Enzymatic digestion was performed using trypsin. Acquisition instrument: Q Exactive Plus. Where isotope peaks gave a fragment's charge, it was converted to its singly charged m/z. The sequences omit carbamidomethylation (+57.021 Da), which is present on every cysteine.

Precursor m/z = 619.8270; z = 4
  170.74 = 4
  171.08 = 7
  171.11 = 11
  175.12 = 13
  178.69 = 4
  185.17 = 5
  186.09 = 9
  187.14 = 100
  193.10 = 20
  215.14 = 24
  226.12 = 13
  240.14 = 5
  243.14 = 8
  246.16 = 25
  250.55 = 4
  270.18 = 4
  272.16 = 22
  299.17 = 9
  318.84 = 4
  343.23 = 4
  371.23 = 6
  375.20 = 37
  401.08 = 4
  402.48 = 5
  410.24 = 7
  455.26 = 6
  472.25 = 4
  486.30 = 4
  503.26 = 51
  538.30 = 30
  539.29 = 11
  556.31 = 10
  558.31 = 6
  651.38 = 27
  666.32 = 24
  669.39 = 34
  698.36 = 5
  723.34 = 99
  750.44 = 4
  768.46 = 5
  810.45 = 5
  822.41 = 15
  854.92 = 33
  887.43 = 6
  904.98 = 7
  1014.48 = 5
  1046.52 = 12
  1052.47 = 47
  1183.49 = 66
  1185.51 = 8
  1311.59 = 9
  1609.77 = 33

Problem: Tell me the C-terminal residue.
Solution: Arginine, symbol R.

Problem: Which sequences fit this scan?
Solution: TLGVGQIVVALNKMDDVGYQEAR
Match confidence: 99%

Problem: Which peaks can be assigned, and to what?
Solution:
171.11 → int. LG
175.12 → y1
186.09 → int. GQ
187.14 → a2
215.14 → b2
243.14 → int. NK
246.16 → y2
270.18 → int. LGV
272.16 → b3
299.17 → int. GQI
343.23 → a4
371.23 → b4
375.20 → y3
410.24 → b5-H2O
503.26 → y4
538.30 → b6-H2O
539.29 → b6-NH3
556.31 → b6
651.38 → b7-H2O
666.32 → y5
669.39 → b7
723.34 → y6
750.44 → b8-H2O
768.46 → b8
822.41 → y7
854.92 → y15++
1052.47 → y9
1183.49 → y10
1311.59 → y11
1609.77 → y14

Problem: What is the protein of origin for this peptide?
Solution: Elongation factor 1-alpha (ef1a, A0A060HQ54), residues 144 to 166.